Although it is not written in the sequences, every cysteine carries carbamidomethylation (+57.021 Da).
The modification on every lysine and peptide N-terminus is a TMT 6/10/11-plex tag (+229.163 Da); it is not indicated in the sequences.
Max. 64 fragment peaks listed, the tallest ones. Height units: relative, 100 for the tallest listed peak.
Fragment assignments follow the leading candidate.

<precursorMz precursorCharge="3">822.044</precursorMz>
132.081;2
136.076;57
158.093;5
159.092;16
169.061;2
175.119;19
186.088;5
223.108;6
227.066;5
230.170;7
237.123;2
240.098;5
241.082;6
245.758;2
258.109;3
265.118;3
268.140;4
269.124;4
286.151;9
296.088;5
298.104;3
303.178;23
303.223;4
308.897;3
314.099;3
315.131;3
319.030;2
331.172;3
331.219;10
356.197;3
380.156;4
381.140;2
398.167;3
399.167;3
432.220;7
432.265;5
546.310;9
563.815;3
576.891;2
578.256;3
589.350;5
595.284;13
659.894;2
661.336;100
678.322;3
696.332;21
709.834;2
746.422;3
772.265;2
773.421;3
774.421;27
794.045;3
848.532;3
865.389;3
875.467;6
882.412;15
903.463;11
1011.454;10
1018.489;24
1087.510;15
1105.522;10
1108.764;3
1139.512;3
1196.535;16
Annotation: 661.336: b4, 136.076: immonium Y, 774.421: b5, 1018.489: b7, 303.178: y2, 696.332: y5, 175.119: y1, 1196.535: y9, 159.092: immonium W, 882.412: y6, 1087.510: b8-H2O, 595.284: y4, 903.463: b6, 1105.522: b8, 331.219: b1, 1011.454: y7, 286.151: y2-NH3, 546.310: b3, 230.170: tag ion, 432.220: y3, 875.467: a6, 158.093: y1-NH3, 432.265: b2, 240.098: internal QE-H2O, 186.088: internal GQ, 303.223: a1, 1139.512: y8, 315.131: internal GQE, 678.322: y5-H2O, 265.118: internal TY, 258.109: internal QE, 578.256: y4-NH3, 746.422: a5, 865.389: y6-NH3, 237.123: internal TY-CO
Call: TTNDLEDSYGQEWTYEQR
Conf.: firm
Not ruled out: none found
Mods: only the fixed ones | Molecular formula: C103[13C]4H155N26[15N]O40 | Calculated mass: 2463.1029 Da | Backbone bonds with an ion: 17 of 17 | Protein match: Sodium/potassium-transporting ATPase subunit alpha-2 (Atp1a2, Q6PIE5) | Position in protein: 891-908 | Protein's organism: Mus musculus | Measured neutral mass: 2463.110 Da | Order not shown by the fragments: none

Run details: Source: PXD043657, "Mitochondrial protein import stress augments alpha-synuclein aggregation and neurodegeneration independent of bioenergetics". The sample originates from Mus musculus. Proteolysis was carried out with trypsin. Source instrument: Orbitrap Fusion Lumos.